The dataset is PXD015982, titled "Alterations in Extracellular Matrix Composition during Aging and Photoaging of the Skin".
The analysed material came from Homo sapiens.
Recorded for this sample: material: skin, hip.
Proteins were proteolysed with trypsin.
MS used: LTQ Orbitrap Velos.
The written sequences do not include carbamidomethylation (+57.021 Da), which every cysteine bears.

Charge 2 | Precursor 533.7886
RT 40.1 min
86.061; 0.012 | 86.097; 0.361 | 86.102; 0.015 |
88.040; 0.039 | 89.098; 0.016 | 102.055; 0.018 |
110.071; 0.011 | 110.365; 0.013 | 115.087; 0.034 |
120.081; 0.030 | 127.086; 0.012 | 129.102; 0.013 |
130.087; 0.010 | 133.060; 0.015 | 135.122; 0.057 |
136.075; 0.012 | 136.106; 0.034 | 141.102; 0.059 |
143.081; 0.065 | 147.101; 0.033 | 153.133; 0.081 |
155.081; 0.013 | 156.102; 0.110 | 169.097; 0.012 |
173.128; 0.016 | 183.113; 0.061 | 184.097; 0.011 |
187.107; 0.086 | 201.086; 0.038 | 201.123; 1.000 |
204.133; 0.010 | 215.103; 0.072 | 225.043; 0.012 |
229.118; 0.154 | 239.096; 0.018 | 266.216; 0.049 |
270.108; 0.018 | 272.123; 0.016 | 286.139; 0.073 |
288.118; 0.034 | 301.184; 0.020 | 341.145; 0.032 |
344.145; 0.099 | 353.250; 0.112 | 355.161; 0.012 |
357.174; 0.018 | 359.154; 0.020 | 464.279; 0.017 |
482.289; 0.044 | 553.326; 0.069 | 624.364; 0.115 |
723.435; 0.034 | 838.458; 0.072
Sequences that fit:
- IDDLSQEIK[Label:13C(6)] (confidence 95%)
Modifications: a heavy SILAC label on K9
Monoisotopic mass: 1065.5649 Da
Cleavages seen: 4 of 8
Organism: Homo sapiens
Measured neutral mass: 1065.563 Da
Order not fixed by the main ion series: I1-D2, L4-E7
Assigned peaks: y1 +K[Label:13C(6)] 153.133, y2 +I 266.216, y6 723.435, y7 +D 838.458, b2 +ID 229.118, b3 +D 344.145, y1-H2O 135.122, y1-NH3 136.106, a2 201.123, Imm-L/I 86.097, Imm-D 88.040, Imm-E 102.055